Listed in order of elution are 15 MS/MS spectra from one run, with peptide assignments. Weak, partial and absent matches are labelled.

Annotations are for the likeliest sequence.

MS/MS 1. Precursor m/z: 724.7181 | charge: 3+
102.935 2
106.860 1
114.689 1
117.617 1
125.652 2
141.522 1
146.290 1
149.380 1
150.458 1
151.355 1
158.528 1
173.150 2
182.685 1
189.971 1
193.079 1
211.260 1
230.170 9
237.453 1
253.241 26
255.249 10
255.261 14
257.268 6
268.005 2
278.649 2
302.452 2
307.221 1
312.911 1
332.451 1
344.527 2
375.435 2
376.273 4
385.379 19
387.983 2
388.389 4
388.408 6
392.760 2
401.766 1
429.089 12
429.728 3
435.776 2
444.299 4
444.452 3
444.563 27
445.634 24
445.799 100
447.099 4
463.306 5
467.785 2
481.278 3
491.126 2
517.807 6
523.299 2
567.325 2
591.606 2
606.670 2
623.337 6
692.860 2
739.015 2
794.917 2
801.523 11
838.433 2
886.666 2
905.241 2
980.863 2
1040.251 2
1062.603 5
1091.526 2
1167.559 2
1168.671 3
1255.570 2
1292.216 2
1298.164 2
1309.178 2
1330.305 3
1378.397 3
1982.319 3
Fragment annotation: y1 376.273, y2 463.306, y3 623.337, y5 838.433, b3 801.523, b4++ 481.278, b5 1062.603, b6++ 567.325, b5-NH3++ 523.299, cleaved tag 230.170
First choice: [TMT6plex]-K[TMT6plex]VDC[Carbamidomethyl]TANSNTC[Carbamidomethyl]SK[TMT6plex]
Chance of being right: 90%
Share of listed intensity explained: 12%
Observed mass: 2171.132 Da

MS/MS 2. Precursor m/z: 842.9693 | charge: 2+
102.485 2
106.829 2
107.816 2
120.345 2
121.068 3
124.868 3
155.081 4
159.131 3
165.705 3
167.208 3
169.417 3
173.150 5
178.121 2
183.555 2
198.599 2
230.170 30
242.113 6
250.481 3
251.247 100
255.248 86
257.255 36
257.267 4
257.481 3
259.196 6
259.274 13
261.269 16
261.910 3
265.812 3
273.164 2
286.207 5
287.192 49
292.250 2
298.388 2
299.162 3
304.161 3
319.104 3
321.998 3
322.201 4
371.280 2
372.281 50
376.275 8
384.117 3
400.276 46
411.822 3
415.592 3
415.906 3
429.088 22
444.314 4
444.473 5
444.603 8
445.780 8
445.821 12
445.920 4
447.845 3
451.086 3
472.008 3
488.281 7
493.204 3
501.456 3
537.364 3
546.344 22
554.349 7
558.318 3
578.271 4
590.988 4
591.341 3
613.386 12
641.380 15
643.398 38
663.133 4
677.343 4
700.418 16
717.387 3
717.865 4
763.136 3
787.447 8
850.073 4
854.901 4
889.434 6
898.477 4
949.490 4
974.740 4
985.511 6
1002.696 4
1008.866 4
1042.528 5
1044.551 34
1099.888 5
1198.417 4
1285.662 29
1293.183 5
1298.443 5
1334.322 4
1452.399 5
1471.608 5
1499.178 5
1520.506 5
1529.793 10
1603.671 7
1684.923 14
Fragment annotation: y1 376.275, y3 546.344, y4 643.398, y5 700.418, y6 787.447, y9 1044.551, y12 1285.662, b1 287.192, b2 400.276, b4 554.349, b5 641.380, b8 898.477, b9 985.511, b10 1042.528, a1 259.196, a2 372.281, a5 613.386, prec 1684.923, int(PGS) 242.113, cleaved tag 230.170
First choice: [TMT6plex]-GLPGSP[Oxidation]GSSGPP[Oxidation]GK[TMT6plex]
Chance of being right: 70%
Next best: anything else 30%
Observed mass: 1683.924 Da

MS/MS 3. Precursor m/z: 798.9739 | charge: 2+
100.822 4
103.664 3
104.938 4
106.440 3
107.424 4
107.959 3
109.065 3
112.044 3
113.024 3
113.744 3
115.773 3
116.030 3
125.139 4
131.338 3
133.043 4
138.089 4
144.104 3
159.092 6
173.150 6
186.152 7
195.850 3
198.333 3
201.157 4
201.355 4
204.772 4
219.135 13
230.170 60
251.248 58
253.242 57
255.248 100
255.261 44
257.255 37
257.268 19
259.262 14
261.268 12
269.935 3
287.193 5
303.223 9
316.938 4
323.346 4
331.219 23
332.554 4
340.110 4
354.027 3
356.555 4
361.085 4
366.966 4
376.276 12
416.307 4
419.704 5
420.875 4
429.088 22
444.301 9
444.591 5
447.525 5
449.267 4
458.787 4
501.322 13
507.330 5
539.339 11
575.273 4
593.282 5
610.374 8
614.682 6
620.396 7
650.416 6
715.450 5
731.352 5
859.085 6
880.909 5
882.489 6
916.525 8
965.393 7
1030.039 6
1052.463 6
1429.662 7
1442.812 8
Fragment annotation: y1 376.276, y2 539.339, y3 610.374, y6 882.489, b1 331.219, b2 444.301, b3 501.322, b5 715.450, b7 916.525, a1 303.223, a2 416.307, cleaved tag 230.170
First choice: [TMT6plex]-TIGLTSNAAYK[TMT6plex]
Chance of being right: 85%
Next best: anything else 15%
Share of listed intensity explained: 21%
Observed mass: 1595.933 Da

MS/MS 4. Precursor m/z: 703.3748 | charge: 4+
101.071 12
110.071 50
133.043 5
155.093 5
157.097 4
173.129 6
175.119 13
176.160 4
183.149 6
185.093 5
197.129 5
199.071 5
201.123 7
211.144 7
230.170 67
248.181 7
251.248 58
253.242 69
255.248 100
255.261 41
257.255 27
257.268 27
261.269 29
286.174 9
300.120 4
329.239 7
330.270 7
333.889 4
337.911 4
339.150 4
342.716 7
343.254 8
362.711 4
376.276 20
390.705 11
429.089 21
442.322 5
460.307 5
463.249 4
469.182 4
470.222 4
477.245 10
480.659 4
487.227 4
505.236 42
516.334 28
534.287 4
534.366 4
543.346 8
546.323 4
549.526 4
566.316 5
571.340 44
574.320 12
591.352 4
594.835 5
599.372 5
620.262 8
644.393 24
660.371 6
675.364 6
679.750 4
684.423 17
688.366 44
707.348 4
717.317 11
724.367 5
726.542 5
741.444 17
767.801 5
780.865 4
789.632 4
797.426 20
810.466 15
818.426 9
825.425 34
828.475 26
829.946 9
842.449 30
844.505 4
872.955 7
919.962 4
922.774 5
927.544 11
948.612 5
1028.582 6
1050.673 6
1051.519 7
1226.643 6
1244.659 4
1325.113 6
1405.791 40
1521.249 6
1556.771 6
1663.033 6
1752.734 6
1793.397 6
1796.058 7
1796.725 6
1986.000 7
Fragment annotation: y1 175.119, y5 505.236, y6 620.262, y7 717.317, y11++ 724.367, y14++ 872.955, b1 343.254, b3 574.320, b4 688.366, b5 825.425, b6++ 477.245, y5-H2O 487.227, a3 546.323, a4 660.371, a5 797.426, Imm-Q 101.071, Imm-H 110.071, Imm-C(cam) 133.043, cleaved tag 230.170
First choice: [TMT6plex]-IC[Carbamidomethyl]ANHQISPLMELK[TMT6plex]PN[Deamidated]AGSDR
Chance of being right: 99%
Share of listed intensity explained: 27%
Observed mass: 2809.470 Da

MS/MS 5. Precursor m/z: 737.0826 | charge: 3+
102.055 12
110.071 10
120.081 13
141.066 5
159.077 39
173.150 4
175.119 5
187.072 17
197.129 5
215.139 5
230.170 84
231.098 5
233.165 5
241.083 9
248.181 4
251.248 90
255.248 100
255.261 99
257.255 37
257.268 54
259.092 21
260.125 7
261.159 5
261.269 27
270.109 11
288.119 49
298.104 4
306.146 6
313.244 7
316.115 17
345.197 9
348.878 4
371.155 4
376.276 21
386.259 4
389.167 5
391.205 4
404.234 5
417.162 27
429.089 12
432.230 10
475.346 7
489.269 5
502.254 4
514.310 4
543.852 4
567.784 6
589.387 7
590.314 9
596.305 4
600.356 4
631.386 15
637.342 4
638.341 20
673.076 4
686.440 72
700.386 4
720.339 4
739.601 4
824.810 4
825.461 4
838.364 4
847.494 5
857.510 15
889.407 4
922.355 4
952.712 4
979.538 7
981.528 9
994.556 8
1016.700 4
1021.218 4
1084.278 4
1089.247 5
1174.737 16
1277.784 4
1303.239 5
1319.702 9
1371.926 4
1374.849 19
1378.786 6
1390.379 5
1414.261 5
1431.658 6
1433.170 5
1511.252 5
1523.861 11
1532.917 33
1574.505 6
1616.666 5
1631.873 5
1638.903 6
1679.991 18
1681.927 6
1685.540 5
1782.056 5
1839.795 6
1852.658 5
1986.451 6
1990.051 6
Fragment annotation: y1 376.276, y2 475.346, y3 589.387, y4 686.440, y6 1174.737, y7++ 631.386, y8 1374.849, y10 1532.917, y11 1679.991, b2 159.077, b3 288.119, b4 417.162, b2-H2O 141.066, b3-H2O 270.109, a3 260.125, a4 389.167, int(GEE-H2O) 298.104, int(FGT) 306.146, int(GEE) 316.115, Imm-E 102.055, Imm-F 120.081, cleaved tag 230.170
First choice: TGEEIFGTLSMK[TMT6plex]PNVK[TMT6plex]
Chance of being right: 99%
Share of listed intensity explained: 37%
Observed mass: 2208.226 Da

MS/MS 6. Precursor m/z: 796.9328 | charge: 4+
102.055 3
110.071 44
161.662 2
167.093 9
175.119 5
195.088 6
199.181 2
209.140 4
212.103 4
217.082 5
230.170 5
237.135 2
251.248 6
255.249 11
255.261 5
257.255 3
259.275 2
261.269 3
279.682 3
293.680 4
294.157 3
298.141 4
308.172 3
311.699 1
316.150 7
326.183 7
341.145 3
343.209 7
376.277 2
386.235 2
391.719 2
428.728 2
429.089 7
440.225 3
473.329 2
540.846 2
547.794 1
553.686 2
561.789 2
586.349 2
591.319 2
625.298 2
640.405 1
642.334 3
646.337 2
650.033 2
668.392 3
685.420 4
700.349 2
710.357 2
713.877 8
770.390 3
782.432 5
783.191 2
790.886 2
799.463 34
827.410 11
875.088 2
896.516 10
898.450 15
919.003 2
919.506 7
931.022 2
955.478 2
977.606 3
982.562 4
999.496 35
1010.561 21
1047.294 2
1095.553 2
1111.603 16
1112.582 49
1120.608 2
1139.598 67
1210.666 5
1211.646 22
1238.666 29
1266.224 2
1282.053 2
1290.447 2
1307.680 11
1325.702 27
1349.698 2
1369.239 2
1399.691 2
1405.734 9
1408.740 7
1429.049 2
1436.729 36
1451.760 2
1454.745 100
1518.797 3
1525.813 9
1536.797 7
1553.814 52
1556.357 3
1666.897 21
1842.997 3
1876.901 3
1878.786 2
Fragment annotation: y1 175.119, y3 343.209, y6 642.334, y7 770.390, y8 827.410, y9 898.450, y10 999.496, y11 1112.582, y12 1211.646, y14 1405.734, b3 586.349, b3++ 293.680, b4 685.420, b5 799.463, b6 896.516, b7 1010.561, b8 1139.598, b9 1238.666, b10 1325.702, b11 1454.745, b12 1553.814, b13 1666.897, b15++ 919.003, y3-NH3 326.183, y4-NH3 440.225, y11-NH3 1095.553, y11-H2O++ 547.794, y18-NH3 1842.997, b4-NH3 668.392, b5-NH3 782.432, b5-NH3++ 391.719, b8-NH3++ 561.789, b10-H2O 1307.680, b11-H2O 1436.729, b12-NH3 1536.797, a7 982.562, a8 1111.603, a12 1525.813, int(GH-CO) 167.093, int(GH) 195.088, int(HV-CO) 209.140, int(NP) 212.103, int(SE) 217.082, int(HV) 237.135, int(GHV) 294.157, int(EVS-H2O) 298.141, int(IGH) 308.172, int(EVS) 316.150, int(PNE) 341.145, Imm-E 102.055, Imm-H 110.071, cleaved tag 230.170
First choice: [TMT6plex]-RAEVNPNEVSEVIIGHVLTAGQGQNPAR
Chance of being right: 75%
Next best: anything else 25%
Observed mass: 3183.702 Da

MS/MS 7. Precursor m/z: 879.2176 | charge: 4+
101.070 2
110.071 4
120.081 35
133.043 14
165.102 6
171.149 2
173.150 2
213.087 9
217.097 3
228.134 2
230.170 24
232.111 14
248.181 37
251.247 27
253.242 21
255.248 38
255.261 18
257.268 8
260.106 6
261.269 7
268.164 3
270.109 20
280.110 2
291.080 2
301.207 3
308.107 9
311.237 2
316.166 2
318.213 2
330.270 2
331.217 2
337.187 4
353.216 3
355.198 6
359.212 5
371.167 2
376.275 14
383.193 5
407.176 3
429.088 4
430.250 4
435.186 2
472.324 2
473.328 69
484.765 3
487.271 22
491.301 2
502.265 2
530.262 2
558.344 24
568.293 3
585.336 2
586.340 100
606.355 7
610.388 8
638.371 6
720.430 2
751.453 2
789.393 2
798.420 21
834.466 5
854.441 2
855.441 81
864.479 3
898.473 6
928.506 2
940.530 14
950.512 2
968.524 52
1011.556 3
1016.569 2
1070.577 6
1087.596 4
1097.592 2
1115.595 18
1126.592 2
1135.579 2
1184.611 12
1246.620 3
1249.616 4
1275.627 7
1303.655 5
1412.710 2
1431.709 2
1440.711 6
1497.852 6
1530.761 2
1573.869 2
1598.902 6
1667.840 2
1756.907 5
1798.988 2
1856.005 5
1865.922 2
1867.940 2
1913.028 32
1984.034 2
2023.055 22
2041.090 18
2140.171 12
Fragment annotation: no ion series assigned
First choice: unidentified
Observed mass: 3512.841 Da

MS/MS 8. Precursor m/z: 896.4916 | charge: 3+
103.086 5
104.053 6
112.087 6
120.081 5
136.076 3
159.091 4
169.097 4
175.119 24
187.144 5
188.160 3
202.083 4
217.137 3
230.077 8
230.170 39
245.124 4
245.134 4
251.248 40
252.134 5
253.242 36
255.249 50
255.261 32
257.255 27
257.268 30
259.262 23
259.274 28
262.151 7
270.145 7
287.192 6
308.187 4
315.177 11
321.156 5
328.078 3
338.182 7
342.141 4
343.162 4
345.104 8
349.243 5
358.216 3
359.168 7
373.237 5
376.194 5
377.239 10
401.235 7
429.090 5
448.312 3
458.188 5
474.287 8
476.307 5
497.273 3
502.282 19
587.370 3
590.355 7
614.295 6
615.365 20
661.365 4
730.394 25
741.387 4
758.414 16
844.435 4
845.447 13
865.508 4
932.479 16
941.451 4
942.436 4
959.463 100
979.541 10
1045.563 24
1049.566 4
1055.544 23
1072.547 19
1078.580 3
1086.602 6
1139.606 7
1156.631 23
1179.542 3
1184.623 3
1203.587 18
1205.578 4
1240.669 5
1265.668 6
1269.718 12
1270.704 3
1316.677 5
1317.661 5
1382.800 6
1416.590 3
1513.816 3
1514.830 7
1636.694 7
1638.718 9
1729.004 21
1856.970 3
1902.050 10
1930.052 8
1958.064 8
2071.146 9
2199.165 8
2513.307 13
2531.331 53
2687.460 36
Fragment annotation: y1 175.119, y10 1514.830, y15 1958.064, y15++ 979.541, y16 2071.146, b1 287.192, b2 401.235, b5 730.394, b9 1086.602, b18-NH3++ 1184.623, a2 373.237, prec 2687.460, Imm-R-NH3 112.087, Imm-F 120.081, cleaved tag 230.170
First choice: [TMT6plex]-GNDTLSVVASEHRPFSTK[TMT6plex]QR
Chance of being right: 35%
Next best: anything else 65%
Observed mass: 2686.453 Da

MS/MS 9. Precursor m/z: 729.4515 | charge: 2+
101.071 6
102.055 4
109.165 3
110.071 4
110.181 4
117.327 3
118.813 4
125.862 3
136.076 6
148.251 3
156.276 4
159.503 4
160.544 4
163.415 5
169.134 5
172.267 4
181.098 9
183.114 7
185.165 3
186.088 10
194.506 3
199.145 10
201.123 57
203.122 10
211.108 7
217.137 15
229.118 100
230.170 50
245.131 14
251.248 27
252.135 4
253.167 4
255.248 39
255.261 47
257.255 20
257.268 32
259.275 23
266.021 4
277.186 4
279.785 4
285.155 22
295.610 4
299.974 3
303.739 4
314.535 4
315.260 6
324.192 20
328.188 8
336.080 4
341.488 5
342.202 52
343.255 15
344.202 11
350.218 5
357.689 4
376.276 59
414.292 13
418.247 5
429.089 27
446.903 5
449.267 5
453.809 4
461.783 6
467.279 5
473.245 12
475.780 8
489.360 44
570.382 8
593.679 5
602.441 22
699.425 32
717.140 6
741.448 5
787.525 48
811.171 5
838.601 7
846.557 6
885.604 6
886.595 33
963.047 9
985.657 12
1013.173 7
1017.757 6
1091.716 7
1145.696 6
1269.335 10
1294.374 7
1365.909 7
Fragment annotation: y1 376.276, y2 489.360, y3 602.441, y5 787.525, y6 886.595, y7 985.657, b2 229.118, b3 342.202, b4 473.245, b2-H2O 211.108, b3-H2O 324.192, a1 102.055, a2 201.123, int(VGQ) 285.155, int(VLM) 344.202, Imm-Q 101.071, cleaved tag 230.170
First choice: EVLMVVGQLLK[TMT6plex]
Chance of being right: 99%
Share of listed intensity explained: 47%
Observed mass: 1456.888 Da

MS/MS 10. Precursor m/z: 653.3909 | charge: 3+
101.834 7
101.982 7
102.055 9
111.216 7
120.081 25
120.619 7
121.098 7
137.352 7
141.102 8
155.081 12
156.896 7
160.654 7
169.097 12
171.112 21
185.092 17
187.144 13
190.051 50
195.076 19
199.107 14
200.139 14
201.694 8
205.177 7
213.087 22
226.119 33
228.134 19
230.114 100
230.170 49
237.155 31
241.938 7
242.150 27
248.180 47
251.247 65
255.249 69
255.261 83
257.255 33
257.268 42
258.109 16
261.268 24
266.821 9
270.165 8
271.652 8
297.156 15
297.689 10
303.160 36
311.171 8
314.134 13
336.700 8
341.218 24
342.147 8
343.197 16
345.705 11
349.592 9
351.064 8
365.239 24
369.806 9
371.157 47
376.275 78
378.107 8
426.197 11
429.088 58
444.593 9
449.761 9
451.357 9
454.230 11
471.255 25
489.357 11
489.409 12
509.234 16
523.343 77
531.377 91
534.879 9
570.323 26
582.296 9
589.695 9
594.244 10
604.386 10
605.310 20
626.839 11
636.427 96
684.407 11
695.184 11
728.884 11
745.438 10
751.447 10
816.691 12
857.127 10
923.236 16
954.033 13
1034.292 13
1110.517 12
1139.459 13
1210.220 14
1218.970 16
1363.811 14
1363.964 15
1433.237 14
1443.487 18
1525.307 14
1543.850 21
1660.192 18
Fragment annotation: y1 376.275, y2 523.343, y3 636.427, b2 230.114, b3 343.197, b4 471.255, b5 570.323, b2-NH3 213.087, b4-NH3 454.230, int(PAG) 226.119, int(GAE) 258.109, int(PAGA) 297.156, int(IQV) 341.218, int(PAGAE) 426.197, Imm-E 102.055, Imm-F 120.081, cleaved tag 230.170
First choice: TQIQVLPAGAETILFK[TMT6plex]
Chance of being right: 90%
Share of listed intensity explained: 30%
Observed mass: 1957.151 Da

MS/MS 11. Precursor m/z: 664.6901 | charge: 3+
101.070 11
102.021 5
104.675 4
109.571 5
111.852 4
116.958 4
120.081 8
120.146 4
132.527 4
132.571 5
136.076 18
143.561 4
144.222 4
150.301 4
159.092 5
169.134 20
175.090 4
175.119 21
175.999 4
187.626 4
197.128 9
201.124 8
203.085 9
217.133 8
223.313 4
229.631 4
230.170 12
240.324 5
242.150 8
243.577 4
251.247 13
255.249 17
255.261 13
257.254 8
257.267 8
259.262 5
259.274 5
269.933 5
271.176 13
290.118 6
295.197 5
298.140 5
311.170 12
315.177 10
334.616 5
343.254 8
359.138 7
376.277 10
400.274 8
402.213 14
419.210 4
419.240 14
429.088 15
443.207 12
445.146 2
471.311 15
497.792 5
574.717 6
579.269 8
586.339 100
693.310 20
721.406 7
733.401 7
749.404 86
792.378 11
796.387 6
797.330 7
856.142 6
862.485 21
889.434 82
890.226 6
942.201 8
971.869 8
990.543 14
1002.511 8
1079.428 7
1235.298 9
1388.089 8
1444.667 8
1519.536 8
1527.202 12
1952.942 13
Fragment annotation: y1 175.119, y3 419.240, y4 579.269, y5 693.310, y6 792.378, y7 889.434, y8 1002.511, b1 343.254, b2 400.274, b3 471.311, b4 586.339, b5 749.404, b6 862.485, b7 990.543, y3-NH3 402.213, a5 721.406, int(PV-CO) 169.134, int(PV) 197.128, int(LQ) 242.150, int(PVN) 311.170, Imm-Q 101.070, Imm-F 120.081, Imm-Y 136.076, cleaved tag 230.170
First choice: [TMT6plex]-LGAN[Deamidated]YLQIPVNC[Carbamidomethyl]PFR
Chance of being right: 99%
Share of listed intensity explained: 57%
Observed mass: 1991.048 Da

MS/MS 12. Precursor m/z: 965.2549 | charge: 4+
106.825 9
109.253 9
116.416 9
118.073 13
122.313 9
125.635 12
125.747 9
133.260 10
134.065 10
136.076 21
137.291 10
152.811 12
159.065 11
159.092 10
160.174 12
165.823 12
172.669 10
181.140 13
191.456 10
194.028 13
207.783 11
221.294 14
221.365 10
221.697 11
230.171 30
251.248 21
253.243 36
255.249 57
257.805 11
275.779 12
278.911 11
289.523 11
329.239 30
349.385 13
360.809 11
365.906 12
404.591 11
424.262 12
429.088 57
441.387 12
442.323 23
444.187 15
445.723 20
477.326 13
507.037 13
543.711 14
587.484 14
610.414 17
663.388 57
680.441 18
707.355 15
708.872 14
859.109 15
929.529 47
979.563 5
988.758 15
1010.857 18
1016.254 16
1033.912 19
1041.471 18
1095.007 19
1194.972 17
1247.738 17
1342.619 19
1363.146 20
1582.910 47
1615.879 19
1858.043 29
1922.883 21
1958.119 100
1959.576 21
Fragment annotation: y2 477.326, y4 663.388, b1 329.239, b2 442.323, b4 610.414, b12 1858.043, b12++ 929.529, Imm-Y 136.076, Imm-W 159.092, cleaved tag 230.171
First choice: [TMT6plex]-VIPAC[Carbamidomethyl]LPEK[TMT6plex]DYIVPSGTEC[Carbamidomethyl]YVTGWGETK[TMT6plex] isolated at M+1
Chance of being right: 55%
Next best: anything else 45%
Observed mass: 3856.990 Da (M+1 peak)

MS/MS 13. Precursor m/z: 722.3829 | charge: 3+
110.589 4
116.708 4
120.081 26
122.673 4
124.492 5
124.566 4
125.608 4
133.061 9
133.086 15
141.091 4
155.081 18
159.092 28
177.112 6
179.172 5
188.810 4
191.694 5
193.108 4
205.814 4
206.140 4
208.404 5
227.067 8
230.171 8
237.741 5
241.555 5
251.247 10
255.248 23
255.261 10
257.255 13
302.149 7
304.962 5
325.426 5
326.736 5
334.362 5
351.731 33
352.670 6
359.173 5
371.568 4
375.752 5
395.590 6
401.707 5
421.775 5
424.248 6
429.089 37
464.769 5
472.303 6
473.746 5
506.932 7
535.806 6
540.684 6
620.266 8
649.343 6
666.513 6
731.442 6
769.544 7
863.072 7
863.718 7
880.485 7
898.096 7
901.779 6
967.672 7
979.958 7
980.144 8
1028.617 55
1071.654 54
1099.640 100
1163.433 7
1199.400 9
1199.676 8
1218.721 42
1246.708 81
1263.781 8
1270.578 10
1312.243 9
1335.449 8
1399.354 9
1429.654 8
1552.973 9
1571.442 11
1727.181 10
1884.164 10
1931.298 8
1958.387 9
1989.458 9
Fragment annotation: no ion series assigned
First choice: no peptide assigned
Observed mass: 2164.127 Da

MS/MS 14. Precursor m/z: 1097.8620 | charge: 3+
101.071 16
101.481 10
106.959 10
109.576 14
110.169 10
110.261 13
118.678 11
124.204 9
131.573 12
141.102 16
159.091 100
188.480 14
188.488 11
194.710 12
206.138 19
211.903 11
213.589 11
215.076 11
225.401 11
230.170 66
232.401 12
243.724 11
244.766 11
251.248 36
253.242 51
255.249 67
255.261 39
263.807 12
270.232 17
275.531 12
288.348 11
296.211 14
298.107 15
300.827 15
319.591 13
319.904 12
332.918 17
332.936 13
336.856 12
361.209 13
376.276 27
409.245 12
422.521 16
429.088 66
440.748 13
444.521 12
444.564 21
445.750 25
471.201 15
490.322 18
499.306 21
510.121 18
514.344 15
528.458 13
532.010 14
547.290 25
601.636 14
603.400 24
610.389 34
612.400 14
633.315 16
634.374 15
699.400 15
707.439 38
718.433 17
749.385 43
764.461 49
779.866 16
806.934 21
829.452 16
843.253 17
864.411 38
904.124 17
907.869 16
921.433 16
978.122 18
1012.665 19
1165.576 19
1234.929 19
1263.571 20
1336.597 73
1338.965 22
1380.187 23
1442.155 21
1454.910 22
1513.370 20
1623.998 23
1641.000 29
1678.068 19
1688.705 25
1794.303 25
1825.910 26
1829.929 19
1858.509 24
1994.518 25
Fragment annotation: y1 376.276, y3 610.389, y4 707.439, y5 764.461, b1 361.209, b2 547.290, b4 749.385, b5 864.411, b6 921.433, b10 1336.597, y21-NH3++ 1263.571, Imm-Q 101.071, Imm-W 159.091, cleaved tag 230.170
First choice: [TMT6plex]-MWTTN[Deamidated]GTQADWMC[Carbamidomethyl]LLANTSDGPPHK[TMT6plex]
Chance of being right: 90%
Share of listed intensity explained: 27%
Observed mass: 3290.564 Da

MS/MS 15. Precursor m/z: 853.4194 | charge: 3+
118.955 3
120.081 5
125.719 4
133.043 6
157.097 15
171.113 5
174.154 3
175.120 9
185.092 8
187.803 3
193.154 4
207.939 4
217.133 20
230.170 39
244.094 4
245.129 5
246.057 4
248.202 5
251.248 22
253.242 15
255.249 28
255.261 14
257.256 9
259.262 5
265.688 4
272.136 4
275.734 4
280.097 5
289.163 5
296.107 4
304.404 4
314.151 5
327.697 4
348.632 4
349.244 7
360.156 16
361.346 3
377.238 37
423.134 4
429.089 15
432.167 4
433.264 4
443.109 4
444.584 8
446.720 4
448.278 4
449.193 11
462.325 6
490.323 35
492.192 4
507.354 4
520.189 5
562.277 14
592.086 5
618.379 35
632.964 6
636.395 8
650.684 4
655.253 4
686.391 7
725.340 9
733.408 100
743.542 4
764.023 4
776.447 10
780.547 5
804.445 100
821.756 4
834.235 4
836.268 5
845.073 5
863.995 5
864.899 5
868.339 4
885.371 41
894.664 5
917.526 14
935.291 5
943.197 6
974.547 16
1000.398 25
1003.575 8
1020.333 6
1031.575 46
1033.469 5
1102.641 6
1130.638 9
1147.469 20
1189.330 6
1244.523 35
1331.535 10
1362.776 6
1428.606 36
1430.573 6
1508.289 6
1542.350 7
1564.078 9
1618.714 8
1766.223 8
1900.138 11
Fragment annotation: y1 175.120, y2 289.163, y3 449.193, y4 562.277, y5 725.340, y6 885.371, y7 1000.398, y8 1147.469, y9 1244.523, y10 1331.535, y11 1428.606, b1 377.238, b2 490.323, b3 618.379, b4 733.408, b5 804.445, b6 917.526, b7 974.547, b8 1031.575, b9 1130.638, y2-NH3 272.136, y3-NH3 432.167, y6-NH3 868.339, y7-NH3++ 492.192, a1 349.244, a2 462.325, a5 776.447, a8 1003.575, a9 1102.641, int(GV) 157.097, int(IG) 171.113, int(PS) 185.092, int(PF-CO) 217.133, int(QN[Deamidated]) 244.094, int(PF) 245.129, int(PFD) 360.156, int(FDC[Carbamidomethyl]) 423.134, int(PFDC[Carbamidomethyl]) 520.189, Imm-F 120.081, Imm-C(cam) 133.043, cleaved tag 230.170
First choice: [TMT6plex]-FLQN[Deamidated]AIGGVPSPFDC[Carbamidomethyl]YLC[Carbamidomethyl]NR
Chance of being right: 99%
Share of listed intensity explained: 68%
Observed mass: 2557.236 Da

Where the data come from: Sample: Cyprinodon variegatus. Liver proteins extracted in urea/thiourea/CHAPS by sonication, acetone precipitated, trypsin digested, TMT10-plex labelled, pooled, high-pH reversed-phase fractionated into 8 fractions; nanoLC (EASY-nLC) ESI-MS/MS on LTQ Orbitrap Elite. Recorded for this sample: run type: fraction series; material: liver; sex: male; TMT mix: 5 ethinyl estradiol 100 ng/L pools and 5 solvent control (DMSO) pools; time: 7 days exposure. Digest: trypsin. Mass spectrometer used: LTQ Orbitrap Elite.